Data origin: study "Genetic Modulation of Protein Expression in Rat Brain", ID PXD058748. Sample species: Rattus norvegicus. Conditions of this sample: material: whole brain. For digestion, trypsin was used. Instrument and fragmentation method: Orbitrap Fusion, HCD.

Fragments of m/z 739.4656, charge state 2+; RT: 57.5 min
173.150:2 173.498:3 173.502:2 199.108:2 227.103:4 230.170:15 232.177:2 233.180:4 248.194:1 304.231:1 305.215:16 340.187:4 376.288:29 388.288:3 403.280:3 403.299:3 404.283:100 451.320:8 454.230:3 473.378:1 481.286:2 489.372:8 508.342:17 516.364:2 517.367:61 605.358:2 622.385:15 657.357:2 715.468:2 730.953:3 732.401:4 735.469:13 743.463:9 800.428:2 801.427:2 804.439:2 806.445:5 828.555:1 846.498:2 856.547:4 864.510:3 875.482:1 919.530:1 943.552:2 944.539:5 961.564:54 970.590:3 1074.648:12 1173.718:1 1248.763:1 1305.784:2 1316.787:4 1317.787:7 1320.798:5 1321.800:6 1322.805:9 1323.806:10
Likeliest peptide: [TMTpro]-VIPELNGK[TMTpro], probability 99%
Chemical formula: C55[13C]14H118N12[15N]4O18
Error: +0.4 ppm
Intensity explained: 78%
Cleavages seen: 7 of 7
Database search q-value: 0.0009
Precursor neutral mass: 1476.917 Da
Residues the ladder does not order: none
Explained peaks: {"451.320": "y1", "508.342": "y2", "622.385": "y3", "735.469": "y4", "864.510": "y5", "961.564": "y6", "481.286": "y6^2", "1074.648": "y7", "404.283": "b1", "517.367": "b2", "743.463": "b4", "856.547": "b5", "970.590": "b6", "605.358": "y3-NH3", "846.498": "y5-H2O", "943.552": "y6-H2O", "944.539": "y6-NH3", "376.288": "a1", "489.372": "a2", "715.468": "a4", "828.555": "a5", "730.953": "prec-NH3^2", "199.108": "int(PE-CO)", "227.103": "int(PE)", "340.187": "int(IPE)", "454.230": "int(PELN)", "305.215": "cleaved tag"}